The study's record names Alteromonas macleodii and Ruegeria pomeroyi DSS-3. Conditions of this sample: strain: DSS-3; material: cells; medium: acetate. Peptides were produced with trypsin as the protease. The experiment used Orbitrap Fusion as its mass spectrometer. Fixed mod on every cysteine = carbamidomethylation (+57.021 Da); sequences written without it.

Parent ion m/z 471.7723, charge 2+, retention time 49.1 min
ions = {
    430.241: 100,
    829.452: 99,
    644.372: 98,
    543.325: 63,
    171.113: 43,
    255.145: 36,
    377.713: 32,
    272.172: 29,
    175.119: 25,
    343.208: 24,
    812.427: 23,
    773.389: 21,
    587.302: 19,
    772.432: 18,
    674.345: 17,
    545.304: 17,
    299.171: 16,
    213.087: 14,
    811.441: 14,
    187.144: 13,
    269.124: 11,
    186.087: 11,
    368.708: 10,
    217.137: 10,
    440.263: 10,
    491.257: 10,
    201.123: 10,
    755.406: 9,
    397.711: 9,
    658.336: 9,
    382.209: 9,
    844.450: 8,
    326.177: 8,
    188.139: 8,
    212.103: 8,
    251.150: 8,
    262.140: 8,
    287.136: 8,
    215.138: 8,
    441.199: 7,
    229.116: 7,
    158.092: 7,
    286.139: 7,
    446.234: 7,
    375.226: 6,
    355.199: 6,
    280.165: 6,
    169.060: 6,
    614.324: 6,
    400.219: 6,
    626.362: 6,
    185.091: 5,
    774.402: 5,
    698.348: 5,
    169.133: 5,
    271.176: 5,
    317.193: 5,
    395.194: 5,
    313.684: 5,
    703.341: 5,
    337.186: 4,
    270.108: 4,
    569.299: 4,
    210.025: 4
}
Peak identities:
- y1-NH3, 158.092
- b2, 171.113
- y1, 175.119
- GQ internal, 186.087
- TL-CO internal, 187.144
- LS internal, 201.123
- TL internal, 215.138
- y2-NH3, 255.145
- GQT-H2O internal, 269.124
- a3, 271.176
- y2, 272.172
- GQT internal, 287.136
- b3, 299.171
- y6-H2O(2+), 313.684
- y3, 343.208
- y7-H2O(2+), 377.713
- b4-H2O, 382.209
- b4, 400.219
- y4, 430.241
- y5, 543.325
- y6-H2O, 626.362
- y6, 644.372
- y7-NH3, 755.406
- y7, 772.432
- y8-H2O, 811.441
- y8-NH3, 812.427
- y8, 829.452
Hits: {"IGQTLSAPR": 0.99}
Monoisotopic mass: 941.5294 Da
Share of listed intensity explained: 71%
Cleavages seen: 8 of 8
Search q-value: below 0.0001
Source protein: Molybdopterin molybdenumtransferase (moaA, Q5LRH5)
Position in protein: 138-146
Neutral mass: 941.530 Da
Order not fixed by the main ion series: none